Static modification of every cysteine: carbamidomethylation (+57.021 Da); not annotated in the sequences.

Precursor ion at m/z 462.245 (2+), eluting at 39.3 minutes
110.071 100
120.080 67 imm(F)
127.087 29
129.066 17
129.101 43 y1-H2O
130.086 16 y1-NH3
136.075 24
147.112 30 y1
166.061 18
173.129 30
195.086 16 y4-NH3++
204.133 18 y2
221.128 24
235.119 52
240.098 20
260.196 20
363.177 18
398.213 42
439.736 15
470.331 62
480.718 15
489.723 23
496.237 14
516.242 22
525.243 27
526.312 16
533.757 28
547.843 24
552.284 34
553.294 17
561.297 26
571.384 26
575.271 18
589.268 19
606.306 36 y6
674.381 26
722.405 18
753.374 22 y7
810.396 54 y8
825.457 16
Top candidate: LGFSLDSGK (65%); LGFSIDSGK (20%); LGFSSSPTK (15%)

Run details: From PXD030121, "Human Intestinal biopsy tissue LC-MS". The biological source of the sample is Homo sapiens. Conditions of this sample: material: colon biopsy tissue; clinical group: severe ulcerative colitis; treatment: none (no infliximab history). The digestion used trypsin. Precursors were fragmented using HCD; instrument: Orbitrap Exploris 480.